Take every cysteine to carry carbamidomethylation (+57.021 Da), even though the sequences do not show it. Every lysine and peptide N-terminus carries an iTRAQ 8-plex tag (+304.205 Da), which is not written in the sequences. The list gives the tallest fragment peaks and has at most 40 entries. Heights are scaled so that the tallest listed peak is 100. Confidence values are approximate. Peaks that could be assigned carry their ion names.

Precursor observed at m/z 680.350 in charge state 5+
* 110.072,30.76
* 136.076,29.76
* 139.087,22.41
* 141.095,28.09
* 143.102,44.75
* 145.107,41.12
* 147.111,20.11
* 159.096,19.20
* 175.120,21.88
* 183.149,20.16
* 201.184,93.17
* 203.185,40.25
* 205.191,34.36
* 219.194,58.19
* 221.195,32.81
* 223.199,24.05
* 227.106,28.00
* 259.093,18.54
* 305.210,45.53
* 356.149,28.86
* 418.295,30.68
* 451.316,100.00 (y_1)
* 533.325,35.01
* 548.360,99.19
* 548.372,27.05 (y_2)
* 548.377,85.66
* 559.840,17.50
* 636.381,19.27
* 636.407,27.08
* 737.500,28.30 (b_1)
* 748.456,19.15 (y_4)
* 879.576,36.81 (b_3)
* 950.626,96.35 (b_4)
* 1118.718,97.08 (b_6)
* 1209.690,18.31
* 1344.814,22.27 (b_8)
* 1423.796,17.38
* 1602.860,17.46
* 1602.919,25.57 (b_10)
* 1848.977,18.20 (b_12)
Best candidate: KAAAPAPEEEMDECEQALAAEPK
Assignment confidence: probable
Elemental formula: C124[13C]21H237N36[15N]3O49S2
Intensity explained: 31%
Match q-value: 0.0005
Neutral mass: 3396.714 Da
Stretches of unproven order: P5-A6, P7-E8, M11-D12, E13-A19, A20-E21

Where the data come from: Species sampled: Felis catus. Recorded for this sample: time: 7 days post-infection. Digestion protease: trypsin. These spectra were measured on TripleTOF 5600.